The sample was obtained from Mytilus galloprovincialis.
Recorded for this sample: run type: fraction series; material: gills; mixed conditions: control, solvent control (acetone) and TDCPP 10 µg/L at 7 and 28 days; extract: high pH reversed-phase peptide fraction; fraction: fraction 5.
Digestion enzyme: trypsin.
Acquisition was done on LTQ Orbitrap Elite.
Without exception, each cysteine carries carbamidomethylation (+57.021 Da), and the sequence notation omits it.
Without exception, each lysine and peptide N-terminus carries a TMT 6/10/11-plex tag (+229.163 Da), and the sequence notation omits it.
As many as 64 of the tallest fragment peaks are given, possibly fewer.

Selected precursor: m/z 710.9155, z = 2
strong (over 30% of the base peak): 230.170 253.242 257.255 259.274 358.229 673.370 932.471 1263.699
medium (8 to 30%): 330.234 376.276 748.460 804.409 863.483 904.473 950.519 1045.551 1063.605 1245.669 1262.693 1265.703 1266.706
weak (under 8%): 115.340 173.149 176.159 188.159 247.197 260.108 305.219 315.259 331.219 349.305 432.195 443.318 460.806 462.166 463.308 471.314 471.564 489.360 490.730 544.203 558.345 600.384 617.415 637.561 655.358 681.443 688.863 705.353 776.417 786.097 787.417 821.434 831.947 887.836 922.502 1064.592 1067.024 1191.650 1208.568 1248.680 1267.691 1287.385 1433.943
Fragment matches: y1 +K at 376.276 | y2 +I at 489.360 | y3 +Q at 617.415 | y4 +M at 748.460 | y5 +D at 863.483 | y6 +S at 950.519 | y7 +L at 1063.605 | b1 +Q at 358.229 | b2 +L at 471.314 | b3 +S at 558.345 | b4 +D at 673.370 | b5 +M at 804.409 | b6 +Q at 932.471 | b7 +I at 1045.551 | y3-NH3 at 600.384 | b4-H2O at 655.358 | a1 at 330.234 | a2 at 443.318 | a5 at 776.417 | a6 at 904.473 | internal SDMQ at 462.166 | intact tag at 230.170
Top candidate: QLSDMQIK 99%
Molecular formula: C56[13C]8H111N13[15N]2O18S
Theoretical neutral mass: 1419.8161 Da
Bond coverage: 7 of 7
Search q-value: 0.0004
Protein's organism: Mytilus galloprovincialis